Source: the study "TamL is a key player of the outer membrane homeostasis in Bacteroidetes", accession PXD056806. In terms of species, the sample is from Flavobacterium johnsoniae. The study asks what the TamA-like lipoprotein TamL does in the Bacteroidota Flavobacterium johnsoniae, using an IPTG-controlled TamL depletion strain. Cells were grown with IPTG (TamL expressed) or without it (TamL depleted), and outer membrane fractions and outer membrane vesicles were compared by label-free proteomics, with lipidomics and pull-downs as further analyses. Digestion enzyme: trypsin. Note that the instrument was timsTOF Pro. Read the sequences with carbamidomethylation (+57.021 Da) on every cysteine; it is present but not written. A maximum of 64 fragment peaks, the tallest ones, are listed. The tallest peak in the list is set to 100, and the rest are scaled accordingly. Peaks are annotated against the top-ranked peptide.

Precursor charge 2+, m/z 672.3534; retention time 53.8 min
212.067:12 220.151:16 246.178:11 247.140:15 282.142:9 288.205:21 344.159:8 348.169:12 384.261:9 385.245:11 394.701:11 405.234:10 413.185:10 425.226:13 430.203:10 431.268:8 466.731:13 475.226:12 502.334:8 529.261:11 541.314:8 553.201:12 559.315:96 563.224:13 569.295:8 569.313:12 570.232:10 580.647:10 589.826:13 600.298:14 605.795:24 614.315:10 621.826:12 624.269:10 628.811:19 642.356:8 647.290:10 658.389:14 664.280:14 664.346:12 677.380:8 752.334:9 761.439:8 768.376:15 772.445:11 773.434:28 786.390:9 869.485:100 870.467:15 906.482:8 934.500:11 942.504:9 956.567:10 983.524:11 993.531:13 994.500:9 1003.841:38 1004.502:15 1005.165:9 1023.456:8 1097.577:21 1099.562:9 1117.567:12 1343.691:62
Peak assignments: b2 at 247.140, y2 at 288.205, b3-NH3 at 344.159, b4 at 475.226, y5-H2O at 541.314, y5 at 559.315, y11-NH3 2+ at 614.315, y6 at 658.389, b7-NH3 at 768.376, y7 at 772.445, y8 at 869.485, y9 at 983.524, y10 at 1097.577
Likeliest peptide: VFNNPNVGVDLR
Estimated confidence: 99%
Mods: none; Formula: C59H94N18O18; Matched intensity: 34%; Backbone bonds with an ion: 7 of 11; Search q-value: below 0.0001; From protein: TonB-dependent Receptor Plug Domain (SAMN05444388_10947, A0A1M5RXU6); Residues: 208-219; Observed mass: 1342.692 Da; Order not shown by the fragments: V1-F2, G8-D10, L11-R12